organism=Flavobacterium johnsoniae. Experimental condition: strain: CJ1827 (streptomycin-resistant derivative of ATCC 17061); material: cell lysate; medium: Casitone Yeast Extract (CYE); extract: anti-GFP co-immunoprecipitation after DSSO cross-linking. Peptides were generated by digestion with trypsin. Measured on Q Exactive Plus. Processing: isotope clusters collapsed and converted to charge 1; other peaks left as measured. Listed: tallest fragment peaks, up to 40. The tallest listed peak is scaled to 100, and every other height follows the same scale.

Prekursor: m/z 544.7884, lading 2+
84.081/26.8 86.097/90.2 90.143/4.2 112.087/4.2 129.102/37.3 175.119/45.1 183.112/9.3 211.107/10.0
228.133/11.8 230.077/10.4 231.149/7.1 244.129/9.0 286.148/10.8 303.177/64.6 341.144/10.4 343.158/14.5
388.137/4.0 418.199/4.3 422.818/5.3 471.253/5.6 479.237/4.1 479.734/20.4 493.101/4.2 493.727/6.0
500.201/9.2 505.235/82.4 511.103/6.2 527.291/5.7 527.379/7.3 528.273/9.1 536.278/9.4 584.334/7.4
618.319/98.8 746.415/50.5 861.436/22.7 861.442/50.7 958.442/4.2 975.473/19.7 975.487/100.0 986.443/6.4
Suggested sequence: INDKLSQDR - confident
Chemical formula: C44H77N15O17; Monoisotopic mass: 1087.5622 Da; Share of listed intensity explained: 73%; Bonds covered: 7 of 8; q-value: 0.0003; Stretches of unproven order: Q7-D8
What each peak is:
84.081 imm. K-NH3
86.097 imm. L/I
112.087 imm. R-NH3
175.119 y1
211.107 b2-NH3
228.133 b2
230.077 int(ND)
244.129 int(DK)
343.158 b3
418.199 y3
471.253 b4
479.237 y8-H2O²⁺
479.734 y8-NH3²⁺
505.235 y4
536.278 p-NH3²⁺
584.334 b5
618.319 y5
746.415 y6
861.442 y7
958.442 y8-NH3
975.487 y8